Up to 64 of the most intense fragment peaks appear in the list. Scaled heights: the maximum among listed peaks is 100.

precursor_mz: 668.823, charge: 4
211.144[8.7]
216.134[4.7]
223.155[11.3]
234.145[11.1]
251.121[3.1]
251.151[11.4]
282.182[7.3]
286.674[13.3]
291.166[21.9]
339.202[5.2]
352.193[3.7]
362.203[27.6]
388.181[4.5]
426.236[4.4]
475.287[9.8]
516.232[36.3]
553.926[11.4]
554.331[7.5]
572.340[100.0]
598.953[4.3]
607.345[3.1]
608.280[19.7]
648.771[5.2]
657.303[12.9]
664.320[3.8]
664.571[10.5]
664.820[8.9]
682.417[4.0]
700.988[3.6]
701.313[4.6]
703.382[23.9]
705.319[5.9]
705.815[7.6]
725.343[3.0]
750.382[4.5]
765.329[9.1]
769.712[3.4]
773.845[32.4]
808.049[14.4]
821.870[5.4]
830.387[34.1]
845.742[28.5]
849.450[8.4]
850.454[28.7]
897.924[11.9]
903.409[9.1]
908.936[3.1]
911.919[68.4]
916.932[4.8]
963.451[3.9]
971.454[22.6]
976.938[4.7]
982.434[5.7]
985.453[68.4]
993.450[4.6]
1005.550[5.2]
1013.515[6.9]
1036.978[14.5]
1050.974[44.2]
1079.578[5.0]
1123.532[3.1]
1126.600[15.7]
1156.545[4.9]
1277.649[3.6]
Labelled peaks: y2 +SK (234.145); y3 +G (291.166); y4 +A (362.203); y5 +L (475.287); y6 +P (572.340); y6++ (286.674); y7 +M (703.382); y7++ (352.193); y8 +F (850.454); y9 +Y (1013.515); y10 +L (1126.600); y16++ (908.936); y20+++ (769.712); y21+++ +D (808.049); y22+++ +L (845.742); b2 +HL (251.151); b13++ (773.845); b13+++ (516.232); b14++ +L (830.387); b14+++ (553.926); b15++ +Y (911.919); b15+++ (608.280); b16++ +F (985.453); b16+++ (657.303); b17++ +M (1050.974); b17+++ (700.988); y2-H2O (216.134); y6-H2O (554.331); b6-NH3 (725.343); b13-NH3++ (765.329); b14-NH3++ (821.870); b15-NH3++ (903.409); b16-NH3++ (976.938); a2 (223.155); parent-H2O++++ (664.320); parent-NH3++++ (664.571); int. PL (211.144); int. PLA (282.182); int. PLAG (339.202); int. PLAGS (426.236); parent-NH3++++ M+1 (664.820)
Proposed sequence: HLDRGYNSC[+57.0215]ARTDLYFMPLAGSK
Confidence: 99%
Molecular formula: C116H178N34O35S2 | Calculated mass: 2671.2635 Da | Taxon: Homo sapiens | Observed mass: 2671.263 Da | Order not shown by the fragments: R4-N7, S8-D13, S22-K23

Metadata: The sample was sourced from Homo sapiens. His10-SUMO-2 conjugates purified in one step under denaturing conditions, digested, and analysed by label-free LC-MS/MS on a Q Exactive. Sample conditions: strain: U2OS; treatment: hydroxyurea; time: 24 h; extract: His10-SUMO-2 conjugate purification (denaturing). Protein digestion was performed with trypsin. Fragmentation = HCD.